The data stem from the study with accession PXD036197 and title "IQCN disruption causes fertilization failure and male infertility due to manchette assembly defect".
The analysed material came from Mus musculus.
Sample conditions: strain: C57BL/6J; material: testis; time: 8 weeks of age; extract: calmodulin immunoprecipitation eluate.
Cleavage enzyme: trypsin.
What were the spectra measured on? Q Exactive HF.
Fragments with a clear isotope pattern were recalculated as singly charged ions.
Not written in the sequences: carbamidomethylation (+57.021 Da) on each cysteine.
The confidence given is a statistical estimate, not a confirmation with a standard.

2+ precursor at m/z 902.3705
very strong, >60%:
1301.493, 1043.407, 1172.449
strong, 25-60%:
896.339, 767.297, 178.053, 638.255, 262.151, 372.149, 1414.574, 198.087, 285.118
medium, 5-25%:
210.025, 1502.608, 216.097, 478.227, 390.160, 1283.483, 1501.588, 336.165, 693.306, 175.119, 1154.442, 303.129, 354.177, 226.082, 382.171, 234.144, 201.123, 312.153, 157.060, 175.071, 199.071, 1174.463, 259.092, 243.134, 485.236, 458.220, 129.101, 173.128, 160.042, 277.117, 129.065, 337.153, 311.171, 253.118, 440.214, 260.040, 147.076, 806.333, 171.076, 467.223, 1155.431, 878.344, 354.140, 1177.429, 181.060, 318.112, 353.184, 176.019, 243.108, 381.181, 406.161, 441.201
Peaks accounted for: 175.12 y(1) +R; 262.15 y(2) +S; 478.23 y(4) +SE; 638.26 y(5) +C; 767.30 y(6) +E; 896.34 y(7) +E; 1043.41 y(8) +F; 1172.45 y(9) +E; 1301.49 y(10) +E; 1414.57 y(11) +L; 175.07 b(2) +SS; 303.13 b(3) +Q; 390.16 b(4) +S; 1154.44 y(9)-H2O; 1155.43 y(9)-NH3; 1283.48 y(10)-H2O; 806.33 y(13)-H2O 2+; 157.06 b(2)-H2O; 285.12 b(3)-H2O; 372.15 b(4)-H2O; 485.24 b(5)-H2O; 147.08 a(2); 173.13 internal SL-CO; 198.09 internal SQ-H2O; 201.12 internal SL; 216.10 internal SQ; 243.13 internal LE; 259.09 internal EE; 277.12 internal EF; 406.16 internal EEF; 458.22 internal QSLE
Potential peptides:
1. SSQSLEEFEECSESR	firm, 99%
Calculated monoisotopic mass: 1802.7265 Da
Mass error: -0.0 ppm
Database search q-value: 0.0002
Protein match: Acrosomal protein KIAA1210 (Kiaa1210, E9Q0C6)
Position in protein: 630-644
Neutral mass: 1802.726 Da
Peptide ends: one end was not made by the enzyme
Residues whose order the peaks leave open: S12-E13